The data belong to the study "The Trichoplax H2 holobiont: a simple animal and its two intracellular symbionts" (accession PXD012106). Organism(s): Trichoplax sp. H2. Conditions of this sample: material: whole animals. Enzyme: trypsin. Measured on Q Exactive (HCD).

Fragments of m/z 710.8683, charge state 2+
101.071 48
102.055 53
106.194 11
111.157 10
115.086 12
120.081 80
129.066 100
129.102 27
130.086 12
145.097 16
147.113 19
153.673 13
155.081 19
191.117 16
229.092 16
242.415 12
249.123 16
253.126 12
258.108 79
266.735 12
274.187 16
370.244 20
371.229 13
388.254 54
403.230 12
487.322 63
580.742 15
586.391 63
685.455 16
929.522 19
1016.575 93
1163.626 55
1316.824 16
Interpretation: GAEFSDEVVVQLK (99%)
PTMs: none
Calculated monoisotopic mass: 1419.7246 Da
Matched intensity: 69%
Bond coverage: 8 of 12
Observed mass: 1419.722 Da
Residues whose order the peaks leave open: G1-A2, F4-S5, D6-E7, Q11-L12
Ion assignments:
a2: 101.071
immonium E: 102.055
immonium F: 120.081
b2: 129.066
y1-18: 129.102
y1-17: 130.086
y1: 147.113
b3: 258.108
y3-18: 370.244
y3-17: 371.229
y3: 388.254
y4: 487.322
y5: 586.391
y6: 685.455
y8: 929.522
y10: 1163.626